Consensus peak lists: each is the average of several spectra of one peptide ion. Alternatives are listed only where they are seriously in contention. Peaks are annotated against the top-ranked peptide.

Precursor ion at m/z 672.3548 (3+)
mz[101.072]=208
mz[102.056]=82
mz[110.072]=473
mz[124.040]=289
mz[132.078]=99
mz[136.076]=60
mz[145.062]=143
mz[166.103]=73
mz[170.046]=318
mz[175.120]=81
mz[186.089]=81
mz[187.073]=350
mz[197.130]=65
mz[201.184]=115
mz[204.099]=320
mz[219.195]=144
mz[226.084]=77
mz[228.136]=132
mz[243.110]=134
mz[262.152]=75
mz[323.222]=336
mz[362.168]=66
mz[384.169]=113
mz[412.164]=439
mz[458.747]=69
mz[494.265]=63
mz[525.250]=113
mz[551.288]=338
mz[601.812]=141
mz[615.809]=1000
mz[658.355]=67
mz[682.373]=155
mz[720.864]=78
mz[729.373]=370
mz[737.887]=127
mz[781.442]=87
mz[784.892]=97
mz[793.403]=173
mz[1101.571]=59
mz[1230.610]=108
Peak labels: 615.809 = b8^2, 110.072 = imm(H), 729.373 = b10^2, 187.073 = y2-NH3, 551.288 = b7^2, 204.099 = y2, 101.072 = imm(Q), 793.403 = b11^2, 243.110 = internal-NQ, 228.136 = internal-IN, 1230.610 = b8, 784.892 = b11-NH3^2, 102.056 = imm(E), 186.089 = y2-H2O, 720.864 = b10-NH3^2, 458.747 = b5^2, 494.265 = b6^2, 136.076 = imm(Y), 1101.571 = b7
Proposed sequence: [iTRAQ8plex]-Q[Gln->pyro-Glu]YHLSANEINQIINA
Confidence: firm
Other candidates: none close
Elemental formula: C82[13C]7H139N24[15N]O28 | Matched intensity: 57% | Bonds covered: 7 of 14 | Protein match: UPF0304 protein YfbU (yfbU, P0A8W8)

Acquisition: organism=Escherichia coli. Fragmentation by HCD.